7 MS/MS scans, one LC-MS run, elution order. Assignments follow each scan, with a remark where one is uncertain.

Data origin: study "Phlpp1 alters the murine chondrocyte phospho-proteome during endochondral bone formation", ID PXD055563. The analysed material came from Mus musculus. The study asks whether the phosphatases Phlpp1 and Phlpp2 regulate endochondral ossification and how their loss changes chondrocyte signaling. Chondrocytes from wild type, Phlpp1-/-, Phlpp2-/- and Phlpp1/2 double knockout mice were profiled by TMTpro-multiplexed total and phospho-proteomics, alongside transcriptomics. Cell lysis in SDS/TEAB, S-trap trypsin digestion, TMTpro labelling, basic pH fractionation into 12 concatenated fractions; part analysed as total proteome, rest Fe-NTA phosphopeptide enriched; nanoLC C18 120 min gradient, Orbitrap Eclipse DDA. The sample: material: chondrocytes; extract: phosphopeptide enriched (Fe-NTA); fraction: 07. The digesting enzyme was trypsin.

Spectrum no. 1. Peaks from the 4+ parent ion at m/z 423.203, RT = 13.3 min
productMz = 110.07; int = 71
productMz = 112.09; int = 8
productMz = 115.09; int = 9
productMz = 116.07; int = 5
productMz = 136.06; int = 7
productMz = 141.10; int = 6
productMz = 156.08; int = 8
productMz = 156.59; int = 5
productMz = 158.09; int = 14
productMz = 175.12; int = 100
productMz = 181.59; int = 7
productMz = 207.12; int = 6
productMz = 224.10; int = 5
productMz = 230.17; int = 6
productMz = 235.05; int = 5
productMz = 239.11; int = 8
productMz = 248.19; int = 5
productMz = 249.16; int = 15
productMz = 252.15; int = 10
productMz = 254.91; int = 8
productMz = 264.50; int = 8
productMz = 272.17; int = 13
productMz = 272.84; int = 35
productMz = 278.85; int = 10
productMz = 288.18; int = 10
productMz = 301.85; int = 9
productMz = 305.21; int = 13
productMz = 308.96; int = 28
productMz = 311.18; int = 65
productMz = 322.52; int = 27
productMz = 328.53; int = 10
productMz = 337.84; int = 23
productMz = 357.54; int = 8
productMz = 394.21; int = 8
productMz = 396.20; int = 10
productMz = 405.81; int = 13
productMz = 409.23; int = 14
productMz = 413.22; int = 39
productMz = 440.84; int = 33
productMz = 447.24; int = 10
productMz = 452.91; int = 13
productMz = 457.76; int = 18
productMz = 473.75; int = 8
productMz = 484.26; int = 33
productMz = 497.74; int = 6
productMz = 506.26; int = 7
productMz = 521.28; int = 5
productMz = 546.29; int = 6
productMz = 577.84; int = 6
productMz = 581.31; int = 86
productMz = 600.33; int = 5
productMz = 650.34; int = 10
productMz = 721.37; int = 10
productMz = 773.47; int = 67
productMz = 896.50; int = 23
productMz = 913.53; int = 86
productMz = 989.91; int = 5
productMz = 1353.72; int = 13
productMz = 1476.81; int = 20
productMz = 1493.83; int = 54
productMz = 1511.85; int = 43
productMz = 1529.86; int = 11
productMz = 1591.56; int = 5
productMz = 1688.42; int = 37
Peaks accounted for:
110.07: imm(H)
112.09: imm(R-NH3)
156.59: y(2)^2
158.09: y(1)-NH3
175.12: y(1)
207.12: y(3)^2
305.21: cleaved tag
396.20: y(3)-NH3
413.22: y(3)
484.26: y(4)
506.26: b(6)-H3PO4^2
581.31: y(5)
650.34: y(6)-H3PO4
721.37: y(7)-H3PO4
773.47: b(4)-H3PO4
Top candidate: [+304.2071]-S[+79.9663]RSRAS[+79.9663]PATHR
Reliability: low, 60%
Other possibilities: [+304.2071]-SRS[+79.9663]RAS[+79.9663]PATHR, low, 40%
Too few site-determining ions to place the modification firmly.

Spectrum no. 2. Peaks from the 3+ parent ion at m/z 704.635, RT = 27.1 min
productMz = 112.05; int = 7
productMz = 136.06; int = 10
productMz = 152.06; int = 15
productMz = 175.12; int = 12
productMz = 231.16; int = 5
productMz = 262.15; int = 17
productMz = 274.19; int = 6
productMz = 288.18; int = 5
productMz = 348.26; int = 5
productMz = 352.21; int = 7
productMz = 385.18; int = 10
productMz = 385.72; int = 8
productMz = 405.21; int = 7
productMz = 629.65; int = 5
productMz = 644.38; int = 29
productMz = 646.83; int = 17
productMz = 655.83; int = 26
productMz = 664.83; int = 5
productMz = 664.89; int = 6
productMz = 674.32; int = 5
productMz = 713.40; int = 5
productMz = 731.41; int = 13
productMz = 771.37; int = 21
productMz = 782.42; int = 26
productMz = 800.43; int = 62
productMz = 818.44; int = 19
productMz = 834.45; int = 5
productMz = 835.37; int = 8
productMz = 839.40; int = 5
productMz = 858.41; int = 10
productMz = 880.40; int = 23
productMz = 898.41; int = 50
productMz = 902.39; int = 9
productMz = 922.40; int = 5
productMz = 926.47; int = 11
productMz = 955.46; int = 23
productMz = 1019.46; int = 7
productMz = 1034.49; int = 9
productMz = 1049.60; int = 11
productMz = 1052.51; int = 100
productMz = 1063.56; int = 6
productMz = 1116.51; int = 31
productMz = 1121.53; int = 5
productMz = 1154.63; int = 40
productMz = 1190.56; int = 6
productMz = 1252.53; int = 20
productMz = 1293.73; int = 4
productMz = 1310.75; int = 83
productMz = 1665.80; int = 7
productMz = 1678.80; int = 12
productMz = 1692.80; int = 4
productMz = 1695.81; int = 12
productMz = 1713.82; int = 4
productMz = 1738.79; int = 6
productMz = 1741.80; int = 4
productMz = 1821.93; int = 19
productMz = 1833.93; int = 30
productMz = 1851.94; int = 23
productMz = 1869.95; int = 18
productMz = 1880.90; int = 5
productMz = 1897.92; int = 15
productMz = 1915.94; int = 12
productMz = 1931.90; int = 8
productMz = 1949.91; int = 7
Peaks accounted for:
175.12: y(1)
231.16: b(1)^2
288.18: b(2)^2
644.38: b(3)-H2O
674.32: y(6)-CH4SO
731.41: b(4)-H3PO4
771.37: y(7)-CH4SO
835.37: y(7)
858.41: y(8)-CH4SO
898.41: b(5)-H3PO4
922.40: y(8)
955.46: y(9)-CH4SO
1019.46: y(9)
1052.51: y(10)-CH4SO
1116.51: y(10)
Top candidate: [+304.2071]-RNSS[+79.9663]S[+79.9663]PPSPSSM[+15.9949]NQR
Reliability: low, 50%
Other possibilities: [+304.2071]-RNS[+79.9663]SS[+79.9663]PPSPSSM[+15.9949]NQR, low, 45%
Too few site-determining ions to place the modification firmly.

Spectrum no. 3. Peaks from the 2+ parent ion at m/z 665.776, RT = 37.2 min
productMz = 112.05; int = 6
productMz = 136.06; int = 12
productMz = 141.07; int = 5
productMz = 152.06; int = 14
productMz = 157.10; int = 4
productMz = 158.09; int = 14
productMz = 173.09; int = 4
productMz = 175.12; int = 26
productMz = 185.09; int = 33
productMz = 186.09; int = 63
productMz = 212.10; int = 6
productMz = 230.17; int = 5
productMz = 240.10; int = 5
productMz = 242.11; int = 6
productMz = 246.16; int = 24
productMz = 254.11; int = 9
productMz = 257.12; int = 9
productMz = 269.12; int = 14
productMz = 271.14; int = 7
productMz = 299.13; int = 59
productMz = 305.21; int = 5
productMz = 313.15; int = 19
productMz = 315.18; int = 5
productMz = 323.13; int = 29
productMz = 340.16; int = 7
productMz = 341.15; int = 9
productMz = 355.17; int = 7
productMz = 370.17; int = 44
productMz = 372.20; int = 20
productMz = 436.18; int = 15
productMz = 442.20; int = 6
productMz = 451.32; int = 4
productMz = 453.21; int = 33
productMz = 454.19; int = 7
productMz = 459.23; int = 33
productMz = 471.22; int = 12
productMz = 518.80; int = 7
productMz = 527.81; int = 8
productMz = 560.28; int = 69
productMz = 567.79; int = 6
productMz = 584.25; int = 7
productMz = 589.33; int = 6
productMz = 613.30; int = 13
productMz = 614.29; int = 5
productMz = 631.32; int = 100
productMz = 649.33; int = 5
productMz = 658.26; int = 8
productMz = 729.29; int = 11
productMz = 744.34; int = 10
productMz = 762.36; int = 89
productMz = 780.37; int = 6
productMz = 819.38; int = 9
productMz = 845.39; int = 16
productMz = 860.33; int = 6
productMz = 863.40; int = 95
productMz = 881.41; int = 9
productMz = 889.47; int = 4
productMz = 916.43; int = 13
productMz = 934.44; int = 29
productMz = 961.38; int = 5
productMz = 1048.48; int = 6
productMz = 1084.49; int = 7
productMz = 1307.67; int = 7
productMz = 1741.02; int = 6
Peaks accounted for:
157.10: a(2)
158.09: y(1)-NH3
173.09: internal-AT
175.12: y(1)
185.09: b(2)
186.09: internal-AN
246.16: y(2)
257.12: internal-ANA
271.14: a(3)
299.13: b(3)
315.18: y(3)-H3PO4
370.17: b(4)
372.20: y(4)-H3PO4
453.21: b(5)-H2O
454.19: b(5)-NH3
459.23: y(5)-H3PO4
471.22: b(5)
560.28: y(6)-H3PO4
584.25: b(6)-H2O
631.32: y(7)-H3PO4
658.26: y(6)
729.29: y(7)
762.36: y(8)-H3PO4
860.33: y(8)
863.40: y(9)-H3PO4
934.44: y(10)-H3PO4
961.38: y(9)
1048.48: y(11)-H3PO4
Top candidate: [+42.0106]-AANATMATSGS[+79.9663]AR
Reliability: fairly high, 95%

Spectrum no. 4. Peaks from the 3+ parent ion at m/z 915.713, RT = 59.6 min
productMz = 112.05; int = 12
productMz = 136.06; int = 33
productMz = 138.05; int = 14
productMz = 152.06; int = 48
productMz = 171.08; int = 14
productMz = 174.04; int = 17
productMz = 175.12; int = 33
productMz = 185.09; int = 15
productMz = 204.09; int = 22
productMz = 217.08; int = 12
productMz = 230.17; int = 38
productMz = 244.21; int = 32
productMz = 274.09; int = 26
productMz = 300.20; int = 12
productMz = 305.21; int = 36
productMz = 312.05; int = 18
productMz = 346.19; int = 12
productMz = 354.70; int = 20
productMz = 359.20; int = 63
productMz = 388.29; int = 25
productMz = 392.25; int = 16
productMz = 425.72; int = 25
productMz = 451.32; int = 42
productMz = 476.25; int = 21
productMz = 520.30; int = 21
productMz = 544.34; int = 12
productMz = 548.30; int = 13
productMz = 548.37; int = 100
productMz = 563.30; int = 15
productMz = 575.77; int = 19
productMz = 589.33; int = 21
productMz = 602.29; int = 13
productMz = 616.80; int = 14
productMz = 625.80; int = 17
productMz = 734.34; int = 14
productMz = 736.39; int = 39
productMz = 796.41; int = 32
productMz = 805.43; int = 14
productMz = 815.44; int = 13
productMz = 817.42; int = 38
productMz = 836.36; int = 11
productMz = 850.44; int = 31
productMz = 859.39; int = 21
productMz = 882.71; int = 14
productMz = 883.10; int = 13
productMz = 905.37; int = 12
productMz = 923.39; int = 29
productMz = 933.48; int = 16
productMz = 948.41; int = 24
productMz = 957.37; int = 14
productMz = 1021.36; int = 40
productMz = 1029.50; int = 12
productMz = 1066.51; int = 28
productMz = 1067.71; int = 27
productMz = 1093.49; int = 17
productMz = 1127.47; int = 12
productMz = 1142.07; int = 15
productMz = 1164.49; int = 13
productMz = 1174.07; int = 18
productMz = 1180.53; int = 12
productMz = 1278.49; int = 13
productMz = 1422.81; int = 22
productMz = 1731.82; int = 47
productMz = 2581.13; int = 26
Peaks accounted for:
175.12: y(1)
305.21: cleaved tag
359.20: y(3)
392.25: b(1)
520.30: b(2)
589.33: b(3)-H3PO4
602.29: y(6)-H3PO4
736.39: b(4)-H3PO4
836.36: y(8)-H3PO4
850.44: b(5)-H3PO4
923.39: y(9)-H3PO4
948.41: b(5)
957.37: y(9)-CH4SO
1021.36: y(9)
1066.51: b(7)-H3PO4
1093.49: y(11)-H3PO4
1127.47: y(11)-CH4SO
1164.49: b(7)
1180.53: y(12)-H3PO4
1278.49: y(12)
Top candidate: [+304.2071]-SQS[+79.9663]FNTDTTTSGISSM[+15.9949]SSS[+79.9663]PSR
Reliability: medium, 75%
Other possibilities: [+304.2071]-SQS[+79.9663]FNTDTTTSGISSM[+15.9949]S[+79.9663]SSPSR, very low, 15%; [+304.2071]-SQS[+79.9663]FNTDTTTSGISSM[+15.9949]SS[+79.9663]SPSR, very low, 10%
Too few site-determining ions to place the modification firmly.

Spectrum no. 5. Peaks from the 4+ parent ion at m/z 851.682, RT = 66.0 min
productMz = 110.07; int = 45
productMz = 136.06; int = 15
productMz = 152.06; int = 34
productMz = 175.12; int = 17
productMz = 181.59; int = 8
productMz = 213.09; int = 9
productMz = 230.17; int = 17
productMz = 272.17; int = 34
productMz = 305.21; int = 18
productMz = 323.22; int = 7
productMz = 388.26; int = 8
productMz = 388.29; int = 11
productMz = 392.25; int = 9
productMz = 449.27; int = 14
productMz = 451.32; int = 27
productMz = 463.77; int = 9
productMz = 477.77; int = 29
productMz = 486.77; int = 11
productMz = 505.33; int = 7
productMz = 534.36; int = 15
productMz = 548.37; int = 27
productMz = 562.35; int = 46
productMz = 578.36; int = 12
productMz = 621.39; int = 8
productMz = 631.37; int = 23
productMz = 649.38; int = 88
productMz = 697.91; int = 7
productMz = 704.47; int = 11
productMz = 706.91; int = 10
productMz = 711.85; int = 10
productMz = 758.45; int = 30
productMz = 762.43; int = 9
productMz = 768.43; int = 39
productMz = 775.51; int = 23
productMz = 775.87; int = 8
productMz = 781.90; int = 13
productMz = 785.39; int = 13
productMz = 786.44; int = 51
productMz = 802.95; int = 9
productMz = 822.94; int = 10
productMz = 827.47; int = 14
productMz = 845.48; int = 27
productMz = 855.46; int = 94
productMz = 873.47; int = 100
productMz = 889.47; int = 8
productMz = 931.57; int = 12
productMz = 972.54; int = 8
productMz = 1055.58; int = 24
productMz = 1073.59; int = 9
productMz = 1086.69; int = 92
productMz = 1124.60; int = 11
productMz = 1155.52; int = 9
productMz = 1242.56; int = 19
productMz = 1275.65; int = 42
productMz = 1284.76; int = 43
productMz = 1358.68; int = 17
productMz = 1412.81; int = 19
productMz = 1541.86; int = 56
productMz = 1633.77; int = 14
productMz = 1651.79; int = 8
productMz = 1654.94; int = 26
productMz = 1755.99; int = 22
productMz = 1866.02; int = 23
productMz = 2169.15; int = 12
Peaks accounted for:
110.07: imm(H)
175.12: y(1)
272.17: y(2)
305.21: cleaved tag
388.26: y(4)^2
392.25: b(1)
449.27: b(2)
477.77: b(7)-H2O^2
486.77: b(7)^2
534.36: a(3)
562.35: b(3)
578.36: y(8)-H3PO4^2
621.39: a(4)
631.37: b(4)-H2O
649.38: b(4)
704.47: y(3)
706.91: y(10)-H3PO4^2
711.85: b(11)^2
758.45: a(5)
768.43: b(5)-H2O
775.51: y(4)
775.87: b(12)^2
786.44: b(5)
845.48: a(6)
855.46: b(6)-H2O
873.47: b(6)
972.54: b(7)
1055.58: b(8)-H2O
1073.59: b(8)
1086.69: y(7)
1275.65: b(10)
1284.76: y(9)-H3PO4
1358.68: b(11)-CH4SO
1412.81: y(10)-H3PO4
1541.86: y(11)-H3PO4
1633.77: b(13)-H2O
1651.79: b(13)
1654.94: y(12)-H3PO4
1755.99: y(13)-H3PO4
Top candidate: [+304.2071]-SGISHSVTSDM[+15.9949]QTIEQES[+79.9663]PTLAK[+304.2071]PR
Reliability: high, 99%
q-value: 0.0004

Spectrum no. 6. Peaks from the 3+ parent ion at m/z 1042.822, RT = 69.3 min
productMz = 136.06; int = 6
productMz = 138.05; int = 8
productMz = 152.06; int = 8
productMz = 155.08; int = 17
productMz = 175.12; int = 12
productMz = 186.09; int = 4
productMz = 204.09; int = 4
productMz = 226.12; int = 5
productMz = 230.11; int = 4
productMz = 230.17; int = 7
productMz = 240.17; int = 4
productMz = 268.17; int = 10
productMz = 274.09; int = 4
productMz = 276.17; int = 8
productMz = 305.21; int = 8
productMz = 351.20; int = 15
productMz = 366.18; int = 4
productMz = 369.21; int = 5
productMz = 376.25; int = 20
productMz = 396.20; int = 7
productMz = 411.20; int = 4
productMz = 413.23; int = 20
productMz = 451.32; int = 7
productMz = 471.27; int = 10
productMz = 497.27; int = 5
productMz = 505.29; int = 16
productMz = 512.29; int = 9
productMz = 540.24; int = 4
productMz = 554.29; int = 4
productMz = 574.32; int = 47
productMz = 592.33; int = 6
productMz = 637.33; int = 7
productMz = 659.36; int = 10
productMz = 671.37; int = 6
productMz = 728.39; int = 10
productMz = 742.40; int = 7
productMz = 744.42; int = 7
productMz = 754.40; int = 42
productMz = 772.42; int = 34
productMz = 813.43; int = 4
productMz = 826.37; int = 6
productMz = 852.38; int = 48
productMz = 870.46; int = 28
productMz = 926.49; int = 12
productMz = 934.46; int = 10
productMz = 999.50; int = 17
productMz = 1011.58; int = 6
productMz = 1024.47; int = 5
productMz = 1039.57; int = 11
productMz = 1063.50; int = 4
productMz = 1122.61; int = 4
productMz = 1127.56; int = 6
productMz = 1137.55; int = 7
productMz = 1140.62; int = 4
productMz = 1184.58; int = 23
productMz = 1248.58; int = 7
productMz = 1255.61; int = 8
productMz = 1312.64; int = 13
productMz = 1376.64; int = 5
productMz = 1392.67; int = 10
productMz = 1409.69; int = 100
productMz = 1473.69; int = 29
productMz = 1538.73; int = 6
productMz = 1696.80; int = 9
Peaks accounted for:
155.08: internal-PG
175.12: y(1)
186.09: internal-QG
226.12: internal-PGA
230.11: internal-TQ
268.17: internal-PGL
276.17: y(2)
305.21: cleaved tag
369.21: internal-PGLT
376.25: b(1)
396.20: y(3)-NH3
411.20: internal-PGAGQ
413.23: y(3)
497.27: internal-PGLTQ
505.29: b(2)
512.29: y(4)
540.24: internal-PGAGQE
554.29: internal-PGLTQG
574.32: b(3)-H2O
592.33: b(3)
659.36: y(5)
671.37: b(4)-H2O
742.40: y(6)-CH4SO
772.42: b(5)-H3PO4
813.43: y(7)-CH4SO
870.46: y(8)-CH4SO
926.49: b(7)-H3PO4
934.46: y(8)
999.50: y(9)-CH4SO
1024.47: b(7)
1039.57: b(8)-H3PO4
1063.50: y(9)
1127.56: y(10)-CH4SO
1137.55: b(8)
1140.62: b(9)-H3PO4
1184.58: y(11)-CH4SO
1248.58: y(11)
1255.61: y(12)-CH4SO
1312.64: y(13)-CH4SO
1376.64: y(13)
1409.69: y(14)-CH4SO
1473.69: y(14)
1538.73: y(15)-CH4SO
1696.80: y(17)-CH4SO
Top candidate: [+304.2071]-AESPT[+79.9663]PGLTQGTEPGAGQEGAM[+15.9949]FVHTR
Reliability: medium, 70%
Other possibilities: [+304.2071]-AES[+79.9663]PTPGLTQGTEPGAGQEGAM[+15.9949]FVHTR, very low, 25%
Too few site-determining ions to place the modification firmly.

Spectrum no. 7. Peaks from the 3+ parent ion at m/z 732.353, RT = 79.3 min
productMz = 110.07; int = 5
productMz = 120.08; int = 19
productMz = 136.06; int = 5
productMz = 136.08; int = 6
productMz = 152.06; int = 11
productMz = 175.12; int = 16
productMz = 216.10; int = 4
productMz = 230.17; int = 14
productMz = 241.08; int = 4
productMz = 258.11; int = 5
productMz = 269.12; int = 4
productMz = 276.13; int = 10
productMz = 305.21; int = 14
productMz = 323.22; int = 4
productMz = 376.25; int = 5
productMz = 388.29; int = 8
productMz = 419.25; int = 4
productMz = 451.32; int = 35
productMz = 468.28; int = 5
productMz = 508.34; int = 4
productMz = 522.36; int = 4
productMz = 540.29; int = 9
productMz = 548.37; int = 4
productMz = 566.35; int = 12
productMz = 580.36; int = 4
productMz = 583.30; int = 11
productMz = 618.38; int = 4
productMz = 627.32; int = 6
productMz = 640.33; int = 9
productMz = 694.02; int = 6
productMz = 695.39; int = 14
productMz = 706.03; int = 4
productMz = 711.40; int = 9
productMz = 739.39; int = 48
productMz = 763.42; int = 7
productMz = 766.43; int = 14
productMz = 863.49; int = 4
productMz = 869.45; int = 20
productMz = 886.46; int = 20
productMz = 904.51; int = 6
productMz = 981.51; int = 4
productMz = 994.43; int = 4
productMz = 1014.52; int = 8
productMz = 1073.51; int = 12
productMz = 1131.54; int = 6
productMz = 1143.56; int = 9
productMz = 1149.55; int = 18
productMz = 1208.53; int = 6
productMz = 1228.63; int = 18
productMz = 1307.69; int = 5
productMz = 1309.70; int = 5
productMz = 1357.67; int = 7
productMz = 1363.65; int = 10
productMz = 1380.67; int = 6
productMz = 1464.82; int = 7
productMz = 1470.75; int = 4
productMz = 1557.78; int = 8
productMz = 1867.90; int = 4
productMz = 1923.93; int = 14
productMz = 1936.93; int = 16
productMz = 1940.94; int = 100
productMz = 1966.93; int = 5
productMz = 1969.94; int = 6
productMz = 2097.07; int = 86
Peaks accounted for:
120.08: imm(F)
175.12: y(1)
305.21: cleaved tag
376.25: b(1)
419.25: b(5)^2
540.29: y(5)-H3PO4
627.32: y(6)-H3PO4
869.45: y(8)-H3PO4
1131.54: y(10)-H3PO4
1228.63: b(8)
1357.67: b(9)
1470.75: b(10)
1557.78: b(11)
Top candidate: [+304.2071]-AFTGREFDELSPS[+79.9663]AQR
Reliability: fairly high, 90%
Other possibilities: [+304.2071]-AFTGREFDELS[+79.9663]PSAQR, very low, 5%
Too few site-determining ions to place the modification firmly.
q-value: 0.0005